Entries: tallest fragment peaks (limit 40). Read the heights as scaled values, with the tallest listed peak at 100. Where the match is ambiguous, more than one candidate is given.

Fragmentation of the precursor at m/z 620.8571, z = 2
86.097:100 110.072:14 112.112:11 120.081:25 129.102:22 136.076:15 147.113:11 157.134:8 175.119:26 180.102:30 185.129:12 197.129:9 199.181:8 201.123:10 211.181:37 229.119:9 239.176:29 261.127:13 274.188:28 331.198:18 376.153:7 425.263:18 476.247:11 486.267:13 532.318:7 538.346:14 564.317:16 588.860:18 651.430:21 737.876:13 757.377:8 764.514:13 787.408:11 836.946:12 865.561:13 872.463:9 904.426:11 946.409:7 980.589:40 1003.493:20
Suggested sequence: IM[Oxidation]DTLLIHLR [almost certain]
PTMs: oxidation on M2
Monoisotopic mass: 1239.7009 Da
Precursor error: -1.0 ppm
Share of listed intensity explained: 46%
Bond coverage: 8 of 9
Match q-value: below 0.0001
Protein match: C11.1, isoform A (c11.1, Q9W350)
Position in protein: 392-401
Measured neutral mass: 1239.700 Da
Residues whose order the peaks leave open: H8-L9
Fragment assignments:
86.097 → L/I immonium
980.589 → y8
175.119 → y1
651.430 → y5
425.263 → y3
588.860 → p-CH4SO(2+)
564.317 → y9(2+)
110.072 → H immonium
538.346 → y4
764.514 → y6
261.127 → b2
865.561 → y7
197.129 → b2-CH4SO
376.153 → b3
532.318 → y9-CH4SO(2+)

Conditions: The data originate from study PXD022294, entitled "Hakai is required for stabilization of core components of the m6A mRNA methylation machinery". Organism of origin: Drosophila melanogaster. Experimental condition: strain: S2R+; material: cells; genotype: control knockdown (lacZ dsRNA). The proteins were cleaved with trypsin. Fragment spectra were generated by HCD and measured on Q Exactive Plus.